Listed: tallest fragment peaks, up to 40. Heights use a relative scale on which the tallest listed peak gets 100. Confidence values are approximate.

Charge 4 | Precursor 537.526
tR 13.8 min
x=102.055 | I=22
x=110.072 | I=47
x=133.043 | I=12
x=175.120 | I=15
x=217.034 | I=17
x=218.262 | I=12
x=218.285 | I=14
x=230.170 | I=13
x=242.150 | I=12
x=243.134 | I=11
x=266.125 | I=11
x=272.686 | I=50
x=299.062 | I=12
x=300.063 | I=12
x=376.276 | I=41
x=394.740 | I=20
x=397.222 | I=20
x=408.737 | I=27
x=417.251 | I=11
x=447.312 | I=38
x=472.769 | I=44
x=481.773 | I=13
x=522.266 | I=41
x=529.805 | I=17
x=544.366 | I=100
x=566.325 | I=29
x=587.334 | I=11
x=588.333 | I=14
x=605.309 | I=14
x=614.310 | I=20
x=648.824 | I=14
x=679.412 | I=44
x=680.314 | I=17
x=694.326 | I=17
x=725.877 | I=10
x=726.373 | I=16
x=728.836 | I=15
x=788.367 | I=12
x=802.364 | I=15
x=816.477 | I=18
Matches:
#1 [TMT6plex]-C[Carbamidomethyl]RPNTQGPSC[Carbamidomethyl]SEPAK[TMT6plex] (0.90)
Modifications: a TMT 6/10/11-plex tag on the N-terminus, carbamidomethylation on C1, carbamidomethylation on C10 and a TMT 6/10/11-plex tag on K15
Molecular formula: C82[13C]8H149N25[15N]2O29S2
Calculated mass: 2146.0665 Da
Explained intensity: 44%
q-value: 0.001
Observed mass: 2146.075 Da
Order not shown by the fragments: C1-G7, P8-S9, S11-E12
Fragment annotation: immonium E 102.06, immonium C(cam) 133.04, intact tag 230.17, y3(2+) 272.69, y1 376.28, y2 447.31, b7(2+) 522.27, y3 544.37, b9-18(2+) 605.31, b9(2+) 614.31, b10(2+) 694.33, b11-18(2+) 728.84, b12(2+) 802.36

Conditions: The origin of the sample is Rattus norvegicus. Sample conditions: material: adenohypophysis; multiplexed conditions: negative control and GnRH (gonadorelin) treated. Digestion enzyme: trypsin. Instrument and fragmentation method: Q Exactive HF, HCD.